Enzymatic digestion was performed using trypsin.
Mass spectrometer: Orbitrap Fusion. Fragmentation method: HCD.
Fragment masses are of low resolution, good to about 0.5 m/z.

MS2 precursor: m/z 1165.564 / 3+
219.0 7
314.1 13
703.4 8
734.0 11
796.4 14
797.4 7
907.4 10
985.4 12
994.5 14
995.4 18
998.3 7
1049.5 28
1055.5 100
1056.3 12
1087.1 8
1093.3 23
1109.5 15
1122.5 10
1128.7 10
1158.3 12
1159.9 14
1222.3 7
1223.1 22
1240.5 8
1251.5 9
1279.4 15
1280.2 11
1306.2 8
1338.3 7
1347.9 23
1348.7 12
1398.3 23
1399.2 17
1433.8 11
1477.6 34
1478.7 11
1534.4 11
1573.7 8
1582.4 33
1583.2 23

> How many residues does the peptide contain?
Residues: 31.

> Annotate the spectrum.
1055.5	y28(3+)
1477.6	y26(2+)
1582.4	y28(2+)
1398.3	y24(2+)
1093.3	y29(3+) or y19-17(2+)
1347.9	y23(2+)
1279.4	y22(2+)
1109.5	y10
994.5	y9
796.4	b21(3+)
1159.9	prec-18(3+)
314.1	b3-18
985.4	y26(3+)
1158.3	y20(2+)
1433.8	y25(2+)
907.4	y8
1251.5	b22(2+)
1240.5	y11
703.4	y6
219.0	b2
998.3	b18(2+)

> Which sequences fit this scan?
MSLPISATHLEINRQSSELFMDSGFSPLCQR
Assignment confidence: 0.99

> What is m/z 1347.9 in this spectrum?
Peak at m/z 1347.9, assigned y23(2+): the last 23 residues (HLEINRQSSELFMDSGFSPLCQR), charge 2+.

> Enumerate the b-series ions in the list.
b2, b18, b21 and b22.

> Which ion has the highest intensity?
You are looking at y28(3+) at m/z 1055.5, which corresponds to the last 28 residues (PISATHLEINRQSSELFMDSGFSPLCQR), charge 3+.